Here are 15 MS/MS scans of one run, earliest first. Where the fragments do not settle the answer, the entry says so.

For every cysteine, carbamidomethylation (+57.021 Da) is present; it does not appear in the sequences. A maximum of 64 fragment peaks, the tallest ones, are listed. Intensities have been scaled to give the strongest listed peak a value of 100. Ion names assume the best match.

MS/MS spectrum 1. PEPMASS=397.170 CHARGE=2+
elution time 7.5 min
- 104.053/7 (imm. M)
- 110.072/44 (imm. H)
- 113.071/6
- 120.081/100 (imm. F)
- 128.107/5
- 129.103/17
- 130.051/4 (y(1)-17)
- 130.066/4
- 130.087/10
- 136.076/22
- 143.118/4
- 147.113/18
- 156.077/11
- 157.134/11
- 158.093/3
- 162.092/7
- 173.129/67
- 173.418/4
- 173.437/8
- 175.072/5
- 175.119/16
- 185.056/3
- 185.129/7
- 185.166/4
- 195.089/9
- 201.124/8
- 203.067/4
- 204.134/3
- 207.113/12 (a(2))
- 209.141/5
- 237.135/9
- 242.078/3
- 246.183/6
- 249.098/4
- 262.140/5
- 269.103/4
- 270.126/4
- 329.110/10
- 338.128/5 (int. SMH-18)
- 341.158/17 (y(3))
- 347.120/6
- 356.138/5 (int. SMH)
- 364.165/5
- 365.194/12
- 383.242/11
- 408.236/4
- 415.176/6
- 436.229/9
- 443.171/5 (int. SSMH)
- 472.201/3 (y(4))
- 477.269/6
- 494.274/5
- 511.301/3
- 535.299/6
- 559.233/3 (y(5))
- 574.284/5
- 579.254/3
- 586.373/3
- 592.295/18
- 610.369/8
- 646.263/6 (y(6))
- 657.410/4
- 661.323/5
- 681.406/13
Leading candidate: FSSMHGQ (more likely than not)

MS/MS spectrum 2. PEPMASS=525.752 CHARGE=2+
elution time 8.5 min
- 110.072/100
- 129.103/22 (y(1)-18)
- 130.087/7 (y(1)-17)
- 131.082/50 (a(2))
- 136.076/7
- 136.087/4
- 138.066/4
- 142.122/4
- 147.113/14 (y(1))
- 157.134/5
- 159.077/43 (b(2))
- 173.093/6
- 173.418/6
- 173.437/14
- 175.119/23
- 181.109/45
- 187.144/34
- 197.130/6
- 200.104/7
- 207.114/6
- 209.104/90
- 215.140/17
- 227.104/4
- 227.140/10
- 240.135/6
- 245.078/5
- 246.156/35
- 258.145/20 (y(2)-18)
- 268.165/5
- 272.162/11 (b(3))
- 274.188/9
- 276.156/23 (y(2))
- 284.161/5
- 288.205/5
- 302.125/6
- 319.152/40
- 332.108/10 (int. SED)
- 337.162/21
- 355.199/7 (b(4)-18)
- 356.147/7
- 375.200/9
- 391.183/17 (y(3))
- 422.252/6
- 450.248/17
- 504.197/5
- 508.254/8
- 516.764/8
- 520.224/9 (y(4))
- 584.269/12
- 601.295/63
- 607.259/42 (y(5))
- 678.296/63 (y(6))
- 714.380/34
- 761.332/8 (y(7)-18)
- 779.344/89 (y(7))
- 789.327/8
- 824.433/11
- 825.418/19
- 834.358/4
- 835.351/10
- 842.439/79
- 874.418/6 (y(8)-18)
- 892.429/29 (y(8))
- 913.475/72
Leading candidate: SALTASEDEK (almost certain)
Theoretical neutral mass: 1049.4877 Da | Bond coverage: 8 of 9

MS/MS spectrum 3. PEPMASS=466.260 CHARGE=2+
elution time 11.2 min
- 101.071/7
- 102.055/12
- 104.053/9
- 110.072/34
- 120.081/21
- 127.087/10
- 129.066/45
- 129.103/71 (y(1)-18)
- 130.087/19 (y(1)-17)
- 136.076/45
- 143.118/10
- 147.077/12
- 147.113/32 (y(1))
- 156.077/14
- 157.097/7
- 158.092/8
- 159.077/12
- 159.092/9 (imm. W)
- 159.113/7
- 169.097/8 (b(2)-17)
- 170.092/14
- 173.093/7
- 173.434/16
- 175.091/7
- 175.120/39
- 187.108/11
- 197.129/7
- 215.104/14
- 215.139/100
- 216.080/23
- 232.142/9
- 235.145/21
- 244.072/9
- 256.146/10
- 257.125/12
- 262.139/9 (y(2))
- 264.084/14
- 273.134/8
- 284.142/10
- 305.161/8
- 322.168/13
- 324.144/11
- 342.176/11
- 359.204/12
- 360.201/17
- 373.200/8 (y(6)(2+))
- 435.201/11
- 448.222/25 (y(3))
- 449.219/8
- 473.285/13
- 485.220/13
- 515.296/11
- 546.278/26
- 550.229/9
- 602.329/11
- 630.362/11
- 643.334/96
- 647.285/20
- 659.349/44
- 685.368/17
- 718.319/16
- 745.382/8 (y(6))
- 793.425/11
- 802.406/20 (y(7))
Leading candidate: KGPSIWDK picked at isotope +1 (highly likely)
Theoretical neutral mass: 929.4971 Da | Bond coverage: 5 of 7

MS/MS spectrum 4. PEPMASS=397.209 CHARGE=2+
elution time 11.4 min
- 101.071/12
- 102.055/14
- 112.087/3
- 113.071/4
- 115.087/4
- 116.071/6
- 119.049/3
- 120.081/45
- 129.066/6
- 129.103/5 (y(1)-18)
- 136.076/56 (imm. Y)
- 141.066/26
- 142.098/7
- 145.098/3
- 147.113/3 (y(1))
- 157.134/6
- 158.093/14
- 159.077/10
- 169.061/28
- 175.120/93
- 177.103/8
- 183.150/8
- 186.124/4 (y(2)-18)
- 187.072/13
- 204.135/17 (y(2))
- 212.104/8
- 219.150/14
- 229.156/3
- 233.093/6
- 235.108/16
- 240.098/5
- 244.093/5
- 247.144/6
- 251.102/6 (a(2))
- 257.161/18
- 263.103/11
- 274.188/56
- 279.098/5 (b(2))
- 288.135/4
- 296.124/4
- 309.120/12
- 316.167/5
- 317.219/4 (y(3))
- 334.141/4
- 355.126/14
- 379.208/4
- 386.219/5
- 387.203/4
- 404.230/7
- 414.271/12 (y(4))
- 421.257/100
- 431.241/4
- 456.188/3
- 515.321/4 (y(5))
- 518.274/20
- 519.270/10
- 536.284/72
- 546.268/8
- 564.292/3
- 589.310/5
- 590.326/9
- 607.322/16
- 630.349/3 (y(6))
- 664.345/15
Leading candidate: YDTPIGK (highly likely)
Theoretical neutral mass: 792.4018 Da | Bond coverage: 6 of 6

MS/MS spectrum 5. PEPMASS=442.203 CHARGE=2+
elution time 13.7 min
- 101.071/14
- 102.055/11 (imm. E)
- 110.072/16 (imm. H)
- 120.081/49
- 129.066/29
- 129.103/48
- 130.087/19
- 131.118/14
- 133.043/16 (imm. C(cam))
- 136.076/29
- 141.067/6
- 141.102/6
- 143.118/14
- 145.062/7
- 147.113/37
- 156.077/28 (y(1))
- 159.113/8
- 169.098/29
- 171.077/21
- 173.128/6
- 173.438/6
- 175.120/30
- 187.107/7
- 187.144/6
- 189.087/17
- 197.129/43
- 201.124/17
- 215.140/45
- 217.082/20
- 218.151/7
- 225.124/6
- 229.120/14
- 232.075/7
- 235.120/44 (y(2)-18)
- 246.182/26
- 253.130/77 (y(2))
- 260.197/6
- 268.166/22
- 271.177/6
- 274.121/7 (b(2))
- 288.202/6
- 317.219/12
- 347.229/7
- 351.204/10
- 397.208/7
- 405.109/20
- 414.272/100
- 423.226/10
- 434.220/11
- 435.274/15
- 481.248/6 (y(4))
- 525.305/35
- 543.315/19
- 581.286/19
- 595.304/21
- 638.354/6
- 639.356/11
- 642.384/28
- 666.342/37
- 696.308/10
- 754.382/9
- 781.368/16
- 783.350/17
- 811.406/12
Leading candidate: ICEDIPH (about even)

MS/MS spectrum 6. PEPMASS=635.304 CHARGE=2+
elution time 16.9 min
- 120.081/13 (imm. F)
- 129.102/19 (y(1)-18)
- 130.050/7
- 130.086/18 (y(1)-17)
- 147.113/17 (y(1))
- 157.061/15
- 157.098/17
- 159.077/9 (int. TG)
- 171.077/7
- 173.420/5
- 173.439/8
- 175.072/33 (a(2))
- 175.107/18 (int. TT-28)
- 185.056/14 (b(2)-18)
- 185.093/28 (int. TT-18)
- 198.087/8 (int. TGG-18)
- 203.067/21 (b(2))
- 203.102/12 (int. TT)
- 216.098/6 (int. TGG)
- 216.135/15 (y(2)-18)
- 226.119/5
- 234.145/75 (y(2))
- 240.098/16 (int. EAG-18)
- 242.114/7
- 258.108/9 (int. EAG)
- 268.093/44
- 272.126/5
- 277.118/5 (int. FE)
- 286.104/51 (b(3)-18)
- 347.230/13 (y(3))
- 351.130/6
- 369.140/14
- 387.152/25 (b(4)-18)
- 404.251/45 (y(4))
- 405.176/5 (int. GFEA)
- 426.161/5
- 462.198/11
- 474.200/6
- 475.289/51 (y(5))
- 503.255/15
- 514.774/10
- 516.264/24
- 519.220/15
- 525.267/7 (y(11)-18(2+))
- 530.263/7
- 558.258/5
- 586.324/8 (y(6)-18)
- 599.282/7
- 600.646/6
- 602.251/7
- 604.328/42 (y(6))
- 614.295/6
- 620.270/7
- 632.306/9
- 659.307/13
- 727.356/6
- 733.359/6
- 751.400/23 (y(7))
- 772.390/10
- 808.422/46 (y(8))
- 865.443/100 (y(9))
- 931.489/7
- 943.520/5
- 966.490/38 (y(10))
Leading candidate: DSTTGGFEAGISK (almost certain)
Theoretical neutral mass: 1268.5885 Da | Bond coverage: 11 of 12

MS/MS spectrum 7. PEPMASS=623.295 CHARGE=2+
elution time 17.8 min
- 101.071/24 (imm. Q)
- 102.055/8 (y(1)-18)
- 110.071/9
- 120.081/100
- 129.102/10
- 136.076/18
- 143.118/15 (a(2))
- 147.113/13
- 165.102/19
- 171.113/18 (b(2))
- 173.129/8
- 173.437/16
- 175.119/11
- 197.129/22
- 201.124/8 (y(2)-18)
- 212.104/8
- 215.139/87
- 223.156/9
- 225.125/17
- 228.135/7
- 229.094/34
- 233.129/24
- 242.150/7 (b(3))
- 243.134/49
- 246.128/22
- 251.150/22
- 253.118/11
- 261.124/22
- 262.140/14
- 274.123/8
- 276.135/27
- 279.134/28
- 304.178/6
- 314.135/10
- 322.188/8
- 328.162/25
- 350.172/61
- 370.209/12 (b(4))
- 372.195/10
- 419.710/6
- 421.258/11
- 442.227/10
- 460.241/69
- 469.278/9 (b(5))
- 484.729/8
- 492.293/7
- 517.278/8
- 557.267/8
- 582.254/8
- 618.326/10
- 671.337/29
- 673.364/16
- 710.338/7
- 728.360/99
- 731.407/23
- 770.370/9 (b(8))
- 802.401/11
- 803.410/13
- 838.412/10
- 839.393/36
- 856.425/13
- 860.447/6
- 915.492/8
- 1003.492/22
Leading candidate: VAAQVEDGPCVT (more likely than not)

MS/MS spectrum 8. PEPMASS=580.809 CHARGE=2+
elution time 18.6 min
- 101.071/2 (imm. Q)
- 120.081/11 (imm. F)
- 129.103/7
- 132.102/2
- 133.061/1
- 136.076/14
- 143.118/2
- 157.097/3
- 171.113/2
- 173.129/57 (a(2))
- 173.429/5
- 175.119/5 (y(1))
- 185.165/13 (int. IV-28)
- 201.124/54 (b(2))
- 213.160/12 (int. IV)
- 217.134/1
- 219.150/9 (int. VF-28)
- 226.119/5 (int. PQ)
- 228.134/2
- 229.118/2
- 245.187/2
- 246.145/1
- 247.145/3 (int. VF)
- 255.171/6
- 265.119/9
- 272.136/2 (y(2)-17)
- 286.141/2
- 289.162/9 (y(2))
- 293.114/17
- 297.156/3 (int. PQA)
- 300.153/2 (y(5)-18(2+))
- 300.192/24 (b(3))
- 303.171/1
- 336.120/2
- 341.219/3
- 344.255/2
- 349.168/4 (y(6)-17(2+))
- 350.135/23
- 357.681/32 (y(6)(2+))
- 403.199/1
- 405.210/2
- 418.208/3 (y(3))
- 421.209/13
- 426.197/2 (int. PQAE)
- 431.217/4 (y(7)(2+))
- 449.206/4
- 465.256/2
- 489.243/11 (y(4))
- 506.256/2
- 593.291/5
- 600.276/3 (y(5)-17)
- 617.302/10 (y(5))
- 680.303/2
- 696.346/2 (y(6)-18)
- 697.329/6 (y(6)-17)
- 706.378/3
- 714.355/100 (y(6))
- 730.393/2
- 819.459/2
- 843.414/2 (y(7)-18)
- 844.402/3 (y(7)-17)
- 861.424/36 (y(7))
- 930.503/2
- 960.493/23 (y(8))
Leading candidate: SIVFPQAENR (almost certain)
Theoretical neutral mass: 1159.5986 Da | Bond coverage: 8 of 9

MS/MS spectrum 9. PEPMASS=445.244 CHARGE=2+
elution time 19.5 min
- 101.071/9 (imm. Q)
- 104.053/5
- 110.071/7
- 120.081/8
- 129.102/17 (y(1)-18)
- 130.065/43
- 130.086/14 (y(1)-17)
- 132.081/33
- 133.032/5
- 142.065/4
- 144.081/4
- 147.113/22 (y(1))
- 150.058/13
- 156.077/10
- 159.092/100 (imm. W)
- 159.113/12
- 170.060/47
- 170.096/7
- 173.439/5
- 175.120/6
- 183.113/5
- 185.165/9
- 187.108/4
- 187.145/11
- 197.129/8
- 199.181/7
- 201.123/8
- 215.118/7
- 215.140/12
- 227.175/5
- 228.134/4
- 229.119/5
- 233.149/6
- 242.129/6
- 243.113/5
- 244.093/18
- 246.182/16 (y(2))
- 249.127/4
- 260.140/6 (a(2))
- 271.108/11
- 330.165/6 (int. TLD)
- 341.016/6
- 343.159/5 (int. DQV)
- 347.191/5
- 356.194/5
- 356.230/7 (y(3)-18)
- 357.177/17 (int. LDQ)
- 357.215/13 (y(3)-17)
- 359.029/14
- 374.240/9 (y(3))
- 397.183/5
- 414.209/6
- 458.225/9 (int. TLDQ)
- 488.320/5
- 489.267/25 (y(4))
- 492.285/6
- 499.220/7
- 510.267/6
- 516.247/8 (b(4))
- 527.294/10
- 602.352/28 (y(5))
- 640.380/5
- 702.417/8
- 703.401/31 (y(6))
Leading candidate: WTLDQVK (almost certain)
Theoretical neutral mass: 888.4705 Da | Bond coverage: 6 of 6

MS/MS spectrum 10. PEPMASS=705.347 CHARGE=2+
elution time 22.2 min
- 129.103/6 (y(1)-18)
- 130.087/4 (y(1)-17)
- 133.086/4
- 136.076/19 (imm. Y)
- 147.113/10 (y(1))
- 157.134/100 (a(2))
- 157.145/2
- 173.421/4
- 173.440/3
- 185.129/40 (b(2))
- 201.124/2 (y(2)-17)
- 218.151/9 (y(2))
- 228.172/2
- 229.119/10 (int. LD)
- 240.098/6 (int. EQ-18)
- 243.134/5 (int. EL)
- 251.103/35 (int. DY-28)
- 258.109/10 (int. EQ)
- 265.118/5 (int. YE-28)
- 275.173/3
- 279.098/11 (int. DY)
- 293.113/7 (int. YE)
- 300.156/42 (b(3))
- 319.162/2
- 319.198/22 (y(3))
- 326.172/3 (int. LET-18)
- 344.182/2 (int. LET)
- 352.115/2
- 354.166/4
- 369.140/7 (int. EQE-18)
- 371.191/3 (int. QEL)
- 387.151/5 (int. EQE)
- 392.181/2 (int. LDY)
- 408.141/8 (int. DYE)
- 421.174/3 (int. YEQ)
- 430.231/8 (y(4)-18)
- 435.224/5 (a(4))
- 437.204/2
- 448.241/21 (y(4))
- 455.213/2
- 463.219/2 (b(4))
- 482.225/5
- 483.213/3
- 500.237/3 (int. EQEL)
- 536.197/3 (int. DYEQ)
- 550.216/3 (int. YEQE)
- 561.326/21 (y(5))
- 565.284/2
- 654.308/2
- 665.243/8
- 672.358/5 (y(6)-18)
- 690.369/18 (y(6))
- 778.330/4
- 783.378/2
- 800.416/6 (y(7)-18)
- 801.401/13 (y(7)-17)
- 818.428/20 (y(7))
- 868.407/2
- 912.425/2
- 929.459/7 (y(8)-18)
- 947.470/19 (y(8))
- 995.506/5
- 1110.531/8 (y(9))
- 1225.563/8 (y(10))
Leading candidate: ALDYEQELETAK (almost certain)
Theoretical neutral mass: 1408.6722 Da | Bond coverage: 10 of 11

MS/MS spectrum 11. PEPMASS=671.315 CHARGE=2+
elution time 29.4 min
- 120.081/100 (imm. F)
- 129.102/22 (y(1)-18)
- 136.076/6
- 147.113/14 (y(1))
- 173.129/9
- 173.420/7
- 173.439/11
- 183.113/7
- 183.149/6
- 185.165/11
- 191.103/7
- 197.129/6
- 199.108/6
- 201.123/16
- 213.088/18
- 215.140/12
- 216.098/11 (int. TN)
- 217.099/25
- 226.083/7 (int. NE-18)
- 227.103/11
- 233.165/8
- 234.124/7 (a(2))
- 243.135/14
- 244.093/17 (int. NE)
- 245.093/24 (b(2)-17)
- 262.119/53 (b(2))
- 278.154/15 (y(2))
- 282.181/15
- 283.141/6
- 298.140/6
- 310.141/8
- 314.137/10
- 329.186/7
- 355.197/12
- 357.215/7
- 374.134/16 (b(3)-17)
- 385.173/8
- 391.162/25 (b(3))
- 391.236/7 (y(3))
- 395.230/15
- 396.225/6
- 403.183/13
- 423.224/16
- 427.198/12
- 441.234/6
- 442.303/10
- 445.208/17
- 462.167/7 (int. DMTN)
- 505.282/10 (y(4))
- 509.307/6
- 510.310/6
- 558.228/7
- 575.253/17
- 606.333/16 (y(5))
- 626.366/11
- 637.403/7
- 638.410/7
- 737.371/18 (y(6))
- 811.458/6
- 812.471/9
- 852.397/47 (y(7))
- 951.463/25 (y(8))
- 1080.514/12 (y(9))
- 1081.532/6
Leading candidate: FNEVDMTNLMK (almost certain)
Theoretical neutral mass: 1340.6105 Da | Bond coverage: 9 of 10

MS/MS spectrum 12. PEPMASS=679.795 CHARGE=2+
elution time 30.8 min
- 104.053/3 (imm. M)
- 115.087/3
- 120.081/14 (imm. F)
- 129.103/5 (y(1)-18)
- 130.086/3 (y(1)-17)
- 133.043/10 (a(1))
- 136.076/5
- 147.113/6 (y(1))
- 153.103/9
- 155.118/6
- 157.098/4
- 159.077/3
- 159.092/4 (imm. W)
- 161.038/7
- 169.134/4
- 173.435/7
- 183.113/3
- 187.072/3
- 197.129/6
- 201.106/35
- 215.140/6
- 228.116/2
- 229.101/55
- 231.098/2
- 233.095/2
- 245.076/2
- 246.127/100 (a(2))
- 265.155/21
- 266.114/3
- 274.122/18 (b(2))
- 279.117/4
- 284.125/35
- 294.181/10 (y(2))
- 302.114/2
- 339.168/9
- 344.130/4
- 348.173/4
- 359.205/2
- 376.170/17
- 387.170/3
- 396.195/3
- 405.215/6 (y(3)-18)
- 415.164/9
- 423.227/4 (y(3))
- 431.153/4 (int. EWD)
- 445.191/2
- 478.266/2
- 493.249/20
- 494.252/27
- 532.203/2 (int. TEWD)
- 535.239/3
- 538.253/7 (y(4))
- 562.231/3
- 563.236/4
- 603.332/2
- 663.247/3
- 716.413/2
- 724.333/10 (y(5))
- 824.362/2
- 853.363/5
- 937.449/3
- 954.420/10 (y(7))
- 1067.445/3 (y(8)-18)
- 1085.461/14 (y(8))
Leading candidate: CIMTEWDEFK (almost certain)
Theoretical neutral mass: 1357.5683 Da | Bond coverage: 7 of 9

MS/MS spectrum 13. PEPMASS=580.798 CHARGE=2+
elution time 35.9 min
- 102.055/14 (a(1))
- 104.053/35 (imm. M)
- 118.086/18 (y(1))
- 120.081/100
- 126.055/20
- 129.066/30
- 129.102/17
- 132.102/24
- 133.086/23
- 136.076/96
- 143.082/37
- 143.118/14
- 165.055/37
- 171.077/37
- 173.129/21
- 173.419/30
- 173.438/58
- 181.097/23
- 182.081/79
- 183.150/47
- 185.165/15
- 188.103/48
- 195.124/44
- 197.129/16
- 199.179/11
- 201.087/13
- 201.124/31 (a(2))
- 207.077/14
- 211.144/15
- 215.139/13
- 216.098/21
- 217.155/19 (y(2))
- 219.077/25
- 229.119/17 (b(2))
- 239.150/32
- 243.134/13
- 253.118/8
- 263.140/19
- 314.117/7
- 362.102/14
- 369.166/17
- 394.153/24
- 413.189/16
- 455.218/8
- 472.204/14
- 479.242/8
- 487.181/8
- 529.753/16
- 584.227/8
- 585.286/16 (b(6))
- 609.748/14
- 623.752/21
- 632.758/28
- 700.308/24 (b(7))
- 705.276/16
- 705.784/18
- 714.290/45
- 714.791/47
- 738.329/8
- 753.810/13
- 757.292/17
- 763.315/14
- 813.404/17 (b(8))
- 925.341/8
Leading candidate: EVAEGVDLMVV (more likely than not)

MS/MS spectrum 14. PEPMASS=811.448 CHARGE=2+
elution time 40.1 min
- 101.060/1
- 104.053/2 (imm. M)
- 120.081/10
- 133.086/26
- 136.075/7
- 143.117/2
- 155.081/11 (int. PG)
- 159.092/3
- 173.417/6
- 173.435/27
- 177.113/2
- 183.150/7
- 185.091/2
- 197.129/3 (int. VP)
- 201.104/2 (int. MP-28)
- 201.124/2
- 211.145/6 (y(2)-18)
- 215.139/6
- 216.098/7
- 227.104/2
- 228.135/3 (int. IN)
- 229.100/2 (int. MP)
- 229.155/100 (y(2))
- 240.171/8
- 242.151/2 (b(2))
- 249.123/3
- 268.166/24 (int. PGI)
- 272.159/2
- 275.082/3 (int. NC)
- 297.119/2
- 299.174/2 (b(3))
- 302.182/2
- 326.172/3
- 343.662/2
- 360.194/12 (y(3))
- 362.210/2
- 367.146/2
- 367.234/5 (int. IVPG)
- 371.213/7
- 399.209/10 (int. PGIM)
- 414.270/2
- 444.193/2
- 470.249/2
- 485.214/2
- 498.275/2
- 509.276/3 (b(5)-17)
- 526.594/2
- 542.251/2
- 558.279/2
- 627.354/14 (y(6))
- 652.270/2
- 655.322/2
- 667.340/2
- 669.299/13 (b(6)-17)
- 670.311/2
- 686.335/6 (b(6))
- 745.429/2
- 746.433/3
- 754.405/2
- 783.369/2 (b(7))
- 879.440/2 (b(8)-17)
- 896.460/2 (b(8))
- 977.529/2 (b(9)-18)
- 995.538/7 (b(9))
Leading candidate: QIGINCPIVPGIMPI (almost certain)
Theoretical neutral mass: 1620.8732 Da | Bond coverage: 8 of 14

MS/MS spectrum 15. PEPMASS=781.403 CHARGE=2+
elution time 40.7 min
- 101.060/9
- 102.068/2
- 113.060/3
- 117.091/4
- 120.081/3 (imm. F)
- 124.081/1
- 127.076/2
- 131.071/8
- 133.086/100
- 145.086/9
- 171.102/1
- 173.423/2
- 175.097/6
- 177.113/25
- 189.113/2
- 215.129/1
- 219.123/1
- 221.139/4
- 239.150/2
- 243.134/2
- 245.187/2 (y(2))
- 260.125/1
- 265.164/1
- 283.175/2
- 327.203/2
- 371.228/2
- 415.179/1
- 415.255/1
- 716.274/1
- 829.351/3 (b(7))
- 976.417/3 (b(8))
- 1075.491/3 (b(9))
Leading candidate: IPCQSNEFVLELL (highly likely)
Theoretical neutral mass: 1560.7858 Da | Bond coverage: 4 of 12

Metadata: Origin (species): Arabidopsis thaliana. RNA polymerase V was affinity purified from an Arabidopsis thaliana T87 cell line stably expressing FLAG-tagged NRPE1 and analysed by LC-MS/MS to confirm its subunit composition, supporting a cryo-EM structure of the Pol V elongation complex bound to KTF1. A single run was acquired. Experimental condition: strain: T87 cell line; material: cultured cells; genotype: stably expressing 3xFLAG-10xHis-NRPE1 and GFP; extract: anti-FLAG affinity purified Pol V complex; medium: JPL3 medium. Protein digestion was performed with trypsin. The spectra come from Q Exactive, and fragmentation was by HCD.